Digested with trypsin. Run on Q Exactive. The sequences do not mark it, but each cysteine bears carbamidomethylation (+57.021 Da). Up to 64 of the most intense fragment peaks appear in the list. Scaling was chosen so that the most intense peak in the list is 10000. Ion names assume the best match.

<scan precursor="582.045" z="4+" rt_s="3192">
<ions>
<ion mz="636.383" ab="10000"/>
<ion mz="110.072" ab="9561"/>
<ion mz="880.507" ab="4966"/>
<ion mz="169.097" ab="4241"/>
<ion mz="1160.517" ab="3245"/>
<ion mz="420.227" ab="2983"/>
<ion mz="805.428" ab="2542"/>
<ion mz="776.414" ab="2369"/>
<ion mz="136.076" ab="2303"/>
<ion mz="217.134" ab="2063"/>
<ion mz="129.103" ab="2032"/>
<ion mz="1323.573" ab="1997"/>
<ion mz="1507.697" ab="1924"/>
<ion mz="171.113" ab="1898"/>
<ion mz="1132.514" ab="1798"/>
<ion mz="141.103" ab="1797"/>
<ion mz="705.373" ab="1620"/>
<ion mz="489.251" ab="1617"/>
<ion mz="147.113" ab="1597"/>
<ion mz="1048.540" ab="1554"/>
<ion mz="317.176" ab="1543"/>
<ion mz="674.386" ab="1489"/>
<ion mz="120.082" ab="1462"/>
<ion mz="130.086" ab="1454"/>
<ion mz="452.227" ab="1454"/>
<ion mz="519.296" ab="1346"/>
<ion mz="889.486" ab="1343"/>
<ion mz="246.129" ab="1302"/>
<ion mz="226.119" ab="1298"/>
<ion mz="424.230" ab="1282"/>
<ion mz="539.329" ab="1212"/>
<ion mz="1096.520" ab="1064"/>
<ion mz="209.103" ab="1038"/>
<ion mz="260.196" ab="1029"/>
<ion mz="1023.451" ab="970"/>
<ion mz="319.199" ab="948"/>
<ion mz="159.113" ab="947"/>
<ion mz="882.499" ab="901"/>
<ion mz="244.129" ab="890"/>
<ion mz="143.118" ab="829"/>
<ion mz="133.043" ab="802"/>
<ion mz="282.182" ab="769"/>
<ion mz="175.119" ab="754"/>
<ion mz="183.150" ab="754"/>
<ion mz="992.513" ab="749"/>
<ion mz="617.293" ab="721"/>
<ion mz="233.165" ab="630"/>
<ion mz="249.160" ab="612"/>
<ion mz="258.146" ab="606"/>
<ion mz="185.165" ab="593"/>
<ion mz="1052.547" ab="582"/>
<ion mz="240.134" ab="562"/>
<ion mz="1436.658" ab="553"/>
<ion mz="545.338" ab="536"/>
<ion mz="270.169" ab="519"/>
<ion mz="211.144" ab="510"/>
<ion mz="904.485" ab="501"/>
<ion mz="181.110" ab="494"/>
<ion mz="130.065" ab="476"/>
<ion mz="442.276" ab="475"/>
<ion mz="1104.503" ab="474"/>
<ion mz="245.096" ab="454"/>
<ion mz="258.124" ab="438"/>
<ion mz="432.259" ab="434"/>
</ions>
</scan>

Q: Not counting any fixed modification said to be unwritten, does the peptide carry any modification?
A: Yes (oxidation on M8).

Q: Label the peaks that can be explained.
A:
imm H: 110.072
y1-H2O: 129.103
y1-NH3: 130.086
imm C(cam): 133.043
imm Y: 136.076
a2: 143.118
y1: 147.113
b2: 171.113
int GSV-H2O: 226.119
b3-H2O: 240.134
int GSV: 244.129
b3: 258.146
y2: 260.196
y3: 420.227
y4: 519.296
y5: 705.373
y6: 776.414
y7: 889.486
y8: 1052.547
b13: 1436.658

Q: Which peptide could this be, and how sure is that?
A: IGSVAHPM[Oxidation]TPEHYIAWVCLK (confidence 0.99)

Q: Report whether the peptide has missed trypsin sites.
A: No missed cleavages.

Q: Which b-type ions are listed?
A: b2, b3 and b13.

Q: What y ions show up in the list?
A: y1, y2, y3, y4, y5, y6, y7 and y8.

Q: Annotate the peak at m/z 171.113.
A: The peak at m/z 171.113 is b2: the first 2 residues (IG), charge 1+.